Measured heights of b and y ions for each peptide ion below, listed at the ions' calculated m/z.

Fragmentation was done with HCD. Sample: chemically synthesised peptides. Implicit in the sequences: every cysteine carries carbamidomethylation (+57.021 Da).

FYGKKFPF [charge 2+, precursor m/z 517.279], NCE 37
886.482|5% (y7); 771.419|12% (b6); 723.419|24% (y6); 666.397|4% (y5); 624.350|42% (b5)
538.302|12% (y4); 496.255|7% (b4); 443.745|31% (y7(2+)); 434.739|3% (b7(2+)); 410.207|25% (y3)
368.160|2% (b3); 362.213|8% (y6(2+)); 311.139|9% (b2); 263.139|100% (y2); 166.086|16% (y1)

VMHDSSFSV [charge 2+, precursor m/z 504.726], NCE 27
909.377|3% (y8); 891.367|53% (b8); 804.334|54% (b7); 778.337|2% (y7); 657.266|29% (b6)
570.234|10% (b5); 483.202|9% (b4); 446.187|16% (b8(2+)); 402.671|3% (b7(2+)); 368.175|9% (b3)
352.187|3% (y3); 231.116|2% (b2); 205.118|100% (y2); 118.086|54% (y1)

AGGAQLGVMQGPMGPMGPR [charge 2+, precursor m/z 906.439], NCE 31
1555.754|3% (y15); 1427.696|34% (y14); 1314.612|100% (y13); 1257.590|22% (y12); 1158.522|92% (y11)
1027.481|45% (y10); 913.456|2% (b10); 899.423|77% (y9); 842.401|30% (y8); 785.397|5% (b9)
778.381|3% (y15(2+)); 745.348|2% (y7); 654.357|9% (b8); 614.308|18% (y6); 557.286|10% (y5)
555.289|9% (b7); 498.267|13% (b6); 385.183|18% (b5); 329.193|11% (y3); 272.172|6% (y2)
257.124|26% (b4); 186.087|17% (b3); 175.119|7% (y1); 129.066|4% (b2)

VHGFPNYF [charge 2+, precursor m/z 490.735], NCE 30
815.383|27% (b7); 652.320|96% (b6); 540.245|2% (y4); 538.277|7% (b5); 441.224|100% (b4)
408.195|2% (b7(2+)); 329.150|25% (y2); 326.664|7% (b6(2+)); 294.156|31% (b3); 269.642|8% (b5(2+))
237.135|33% (b2); 166.086|78% (y1)

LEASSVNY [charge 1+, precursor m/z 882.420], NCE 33
701.346|4% (b7); 587.304|5% (b6); 488.235|8% (b5); 401.203|17% (b4); 395.193|6% (y3)
314.171|62% (b3); 296.124|46% (y2); 243.134|100% (b2); 182.081|5% (y1)

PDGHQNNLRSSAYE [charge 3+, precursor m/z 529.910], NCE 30
1277.598|2% (b12); 825.410|2% (y7); 763.312|1% (b7); 745.835|2% (y13(2+)); 720.834|31% (b13(2+))
712.326|7% (y6); 688.321|1% (y12(2+)); 639.303|100% (b12(2+)); 603.784|24% (b11(2+)); 591.281|1% (y10(2+))
560.268|2% (b10(2+)); 535.226|2% (b5); 516.752|3% (b9(2+)); 407.167|4% (b4); 382.161|2% (y3)
325.138|1% (b6(2+)); 311.124|12% (y2); 148.060|51% (y1)

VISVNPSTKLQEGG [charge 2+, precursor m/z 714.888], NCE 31
1216.617|25% (y12); 1167.673|6% (b11); 1129.585|6% (y11); 1039.615|4% (b10); 1030.516|39% (y10)
916.473|100% (y9); 819.421|10% (y8); 732.389|6% (y7); 631.341|11% (y6); 610.356|2% (b6)
515.762|10% (y10(2+)); 513.303|12% (b5); 503.246|2% (y5); 458.740|16% (y9(2+)); 399.260|4% (b4)
390.162|4% (y4); 300.192|37% (b3); 262.103|4% (y3); 213.160|43% (b2); 133.061|6% (y2)

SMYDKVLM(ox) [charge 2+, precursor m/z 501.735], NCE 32
915.431|2% (y7); 837.417|3% (b7); 784.391|100% (y6); 724.333|8% (b6); 625.265|2% (b5)
621.328|40% (y5); 497.170|2% (b4); 458.219|1% (y7(2+)); 392.699|3% (y6(2+)); 382.143|2% (b3)
378.206|7% (y3); 279.137|25% (y2); 219.080|23% (b2); 166.053|33% (y1)

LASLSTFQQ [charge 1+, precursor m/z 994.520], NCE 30
573.324|31% (b6); 523.251|26% (y4); 422.203|60% (y3); 385.245|42% (b4); 275.135|100% (y2)
272.160|53% (b3); 185.128|26% (b2); 147.076|42% (y1)